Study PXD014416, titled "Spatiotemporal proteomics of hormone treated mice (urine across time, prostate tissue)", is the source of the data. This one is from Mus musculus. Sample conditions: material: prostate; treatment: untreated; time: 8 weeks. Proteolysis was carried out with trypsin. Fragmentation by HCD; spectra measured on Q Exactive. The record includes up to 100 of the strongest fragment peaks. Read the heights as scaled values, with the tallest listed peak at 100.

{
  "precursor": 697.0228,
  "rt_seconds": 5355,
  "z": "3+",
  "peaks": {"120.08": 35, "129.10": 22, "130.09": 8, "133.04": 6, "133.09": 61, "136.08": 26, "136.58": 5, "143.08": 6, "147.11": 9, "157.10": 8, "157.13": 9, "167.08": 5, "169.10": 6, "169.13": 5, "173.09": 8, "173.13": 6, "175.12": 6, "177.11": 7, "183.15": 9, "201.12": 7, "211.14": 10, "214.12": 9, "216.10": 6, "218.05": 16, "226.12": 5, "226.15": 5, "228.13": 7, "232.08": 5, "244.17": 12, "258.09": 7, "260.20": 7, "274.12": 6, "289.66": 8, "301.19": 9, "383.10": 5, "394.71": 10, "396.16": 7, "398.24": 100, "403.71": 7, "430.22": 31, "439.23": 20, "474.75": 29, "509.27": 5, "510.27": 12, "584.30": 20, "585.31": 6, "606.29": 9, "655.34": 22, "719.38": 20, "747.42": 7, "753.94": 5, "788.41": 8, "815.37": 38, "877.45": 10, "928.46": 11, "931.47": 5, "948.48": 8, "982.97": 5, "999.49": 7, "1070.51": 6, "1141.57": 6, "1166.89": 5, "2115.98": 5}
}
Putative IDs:
1. SHGNPLLSAAAAALC(cam)AGEPGPK: 99%
Molecular formula: C89H145N27O29S
Theoretical neutral mass: 2088.0422 Da
Mass error: +2.1 ppm
Matched intensity: 65%
Organism: Mus musculus
Observed mass: 2088.047 Da
Fragment ions: 129.10: y(1)-H2O, 130.09: y(1)-NH3, 133.04: imm(C(cam)), 143.08: int AA, 147.11: y(1), 173.13: int LS-CO, 183.15: int PL-CO, 201.12: int LS, 211.14: int PL, 214.12: int AAA, 226.15: y(2)-H2O, 232.08: int C(cam)A, 244.17: y(2), 274.12: int LC(cam), 301.19: y(3), 394.71: b(8)-H2O^2, 396.16: b(4), 398.24: y(4), 403.71: b(8)^2, 430.22: b(9)-H2O^2, 439.23: b(9)^2, 474.75: b(10)^2, 509.27: y(5)-H2O, 510.27: b(11)^2, 584.30: y(6), 606.29: b(6), 655.34: y(7), 719.38: b(7), 788.41: b(8)-H2O, 815.37: y(8), 877.45: b(9), 928.46: y(9), 931.47: b(10)-NH3, 948.48: b(10), 999.49: y(10), 1141.57: y(12)